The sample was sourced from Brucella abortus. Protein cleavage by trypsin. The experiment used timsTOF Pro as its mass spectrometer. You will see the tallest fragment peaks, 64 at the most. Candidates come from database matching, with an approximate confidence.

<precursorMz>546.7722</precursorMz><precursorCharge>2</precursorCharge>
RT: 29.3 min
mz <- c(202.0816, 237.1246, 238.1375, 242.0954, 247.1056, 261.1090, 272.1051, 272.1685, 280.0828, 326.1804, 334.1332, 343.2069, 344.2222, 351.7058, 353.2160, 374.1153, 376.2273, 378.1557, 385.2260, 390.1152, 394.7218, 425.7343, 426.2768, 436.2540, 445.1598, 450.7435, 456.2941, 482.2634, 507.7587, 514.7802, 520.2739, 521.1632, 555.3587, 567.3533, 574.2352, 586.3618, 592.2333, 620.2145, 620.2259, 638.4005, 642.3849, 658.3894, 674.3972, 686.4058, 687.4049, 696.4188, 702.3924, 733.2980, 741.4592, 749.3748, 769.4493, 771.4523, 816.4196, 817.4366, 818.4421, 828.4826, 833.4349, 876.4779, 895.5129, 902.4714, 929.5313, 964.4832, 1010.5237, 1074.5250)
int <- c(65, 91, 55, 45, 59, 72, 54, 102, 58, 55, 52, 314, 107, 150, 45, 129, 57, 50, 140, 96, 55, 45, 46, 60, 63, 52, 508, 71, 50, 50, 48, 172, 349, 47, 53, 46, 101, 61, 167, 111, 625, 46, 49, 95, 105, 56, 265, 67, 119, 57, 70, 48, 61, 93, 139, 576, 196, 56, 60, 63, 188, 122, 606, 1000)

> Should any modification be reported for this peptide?
Yes, namely oxidation on M4.

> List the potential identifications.
- QMMM(+15.99)VLAPR (fairly confident)

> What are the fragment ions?
b2-H2O at 242.0954; y2 at 272.1685; y3-NH3 at 326.1804; y3 at 343.2069; y6 2+ at 351.7058; b3-NH3 at 374.1153; y4 at 456.2941; b4-NH3 at 521.1632; y5 at 555.3587; b5-NH3 at 620.2259; y6-CH4SO at 638.4005; y6 at 702.3924; b6-NH3 at 733.2980; y7-NH3 at 816.4196; y7 at 833.4349; y8 at 964.4832

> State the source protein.
Translation initiation factor IF-3 (infC, P0A3L0), residues 170 to 178.